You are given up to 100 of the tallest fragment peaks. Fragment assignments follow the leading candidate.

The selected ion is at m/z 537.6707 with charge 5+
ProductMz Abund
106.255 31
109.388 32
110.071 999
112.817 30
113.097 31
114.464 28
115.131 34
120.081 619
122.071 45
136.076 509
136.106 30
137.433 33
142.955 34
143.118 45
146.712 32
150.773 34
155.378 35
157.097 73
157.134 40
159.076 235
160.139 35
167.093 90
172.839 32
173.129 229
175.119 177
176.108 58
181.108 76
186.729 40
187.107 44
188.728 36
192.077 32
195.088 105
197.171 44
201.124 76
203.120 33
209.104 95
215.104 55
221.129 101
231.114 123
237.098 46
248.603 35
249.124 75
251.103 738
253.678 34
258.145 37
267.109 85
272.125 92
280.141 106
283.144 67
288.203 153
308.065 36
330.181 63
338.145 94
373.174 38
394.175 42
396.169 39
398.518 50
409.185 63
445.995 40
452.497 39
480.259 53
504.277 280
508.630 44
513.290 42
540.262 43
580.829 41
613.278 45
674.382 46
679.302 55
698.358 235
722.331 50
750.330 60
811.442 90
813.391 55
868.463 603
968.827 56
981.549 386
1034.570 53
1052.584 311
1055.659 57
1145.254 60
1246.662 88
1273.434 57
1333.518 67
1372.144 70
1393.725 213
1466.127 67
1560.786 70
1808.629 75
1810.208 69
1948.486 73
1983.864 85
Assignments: y1 = 175.119 | y2 = 288.203 | y4 = 504.277 | y6 = 698.358 | y7 = 811.442 | y8 = 868.463 | y9 = 981.549 | y10 = 1052.584 | y12 = 1246.662 | y13 = 1393.725 | b2 = 159.076 | b3 = 258.145 | b4 = 373.174 | y10-H2O = 1034.570 | GV internal = 157.097 | GH-CO internal = 167.093 | TV-CO internal = 173.129 | AH-CO internal = 181.108 | VD-CO internal = 187.107 | GH internal = 195.088 | TV internal = 201.124 | AH internal = 209.104 | VD internal = 215.104 | FT-CO internal = 221.129 | FT-H2O internal = 231.114 | FT internal = 249.124 | HE internal = 267.109 | GVD internal = 272.125 | AAH internal = 280.141 | AHE internal = 338.145 | AAHE internal = 409.185 | immonium H = 110.071 | immonium F = 120.081 | immonium Y = 136.076
Candidate: TGVDYFTVAAHEFGHALGLGHSEIR (prob. 99%)
PTMs: none
Elemental formula: C121H178N34O36
Mass error: +1.0 ppm
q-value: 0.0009
Protein: Matrix metalloproteinase-14 (Membrane-inserted) (MGAL_10B064187, A0A8B6GWE8)
Position in protein: 204-228
Neutral mass: 2683.317 Da
Order not fixed by the main ion series: T1-G2, Y5-E12, G14-H15, G20-H21, S22-E23

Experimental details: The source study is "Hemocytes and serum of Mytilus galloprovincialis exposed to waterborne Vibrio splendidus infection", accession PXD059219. The analysed material came from Mytilus galloprovincialis. Digested with trypsin. Tandem mass spectra were obtained on LTQ Orbitrap Elite.